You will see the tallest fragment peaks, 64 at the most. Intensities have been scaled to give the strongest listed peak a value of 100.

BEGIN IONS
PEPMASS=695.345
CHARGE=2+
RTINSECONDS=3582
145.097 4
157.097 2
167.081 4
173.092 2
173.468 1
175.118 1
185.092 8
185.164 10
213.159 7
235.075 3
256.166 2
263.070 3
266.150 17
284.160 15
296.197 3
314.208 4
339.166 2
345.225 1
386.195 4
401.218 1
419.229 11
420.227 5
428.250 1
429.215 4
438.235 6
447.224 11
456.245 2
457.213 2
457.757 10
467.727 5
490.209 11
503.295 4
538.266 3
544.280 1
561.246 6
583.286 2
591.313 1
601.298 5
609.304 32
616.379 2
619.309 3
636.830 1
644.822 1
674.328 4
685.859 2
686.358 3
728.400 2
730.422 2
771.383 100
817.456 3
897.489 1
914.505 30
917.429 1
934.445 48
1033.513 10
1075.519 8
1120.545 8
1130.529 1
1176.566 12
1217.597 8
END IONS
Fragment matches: 175.118 [y(1)], 490.209 [y(4)], 561.246 [y(5)], 674.328 [y(6)], 771.383 [y(7)], 386.195 [y(7)(2+)], 934.445 [y(8)], 467.727 [y(8)(2+)], 1033.513 [y(9)], 1120.545 [y(10)], 1217.597 [y(11)], 609.304 [y(11)(2+)], 644.822 [y(12)(2+)], 173.092 [b(2)], 456.245 [b(5)], 619.309 [b(6)], 339.166 [b(4)-18], 438.235 [b(5)-18], 601.298 [b(6)-18], 145.097 [a(2)], 428.250 [a(5)], 591.313 [a(6)], 157.097 [internal PS-28], 167.081 [internal PS-18], 185.092 [internal PS], 266.150 [internal PSV-18], 284.160 [internal PSV], 447.224 [internal PSVY], 544.280 [internal PSVYP]
Best candidate: TAPSVYPLAPC(+58.01)GR (high, 99%)
Calculated monoisotopic mass: 1388.6758 Da; Matched intensity: 69%; Bonds covered: 10 of 12; Precursor neutral mass: 1388.675 Da; Order taken from the database: P10-G12

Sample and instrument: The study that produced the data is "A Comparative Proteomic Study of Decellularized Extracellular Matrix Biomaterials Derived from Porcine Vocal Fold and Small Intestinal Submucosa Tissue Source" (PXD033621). Species sampled: Sus scrofa. The sample: material: vocal fold; treatment: native (not decellularized). Cleaved with trypsin. Spectra were acquired on Orbitrap Fusion.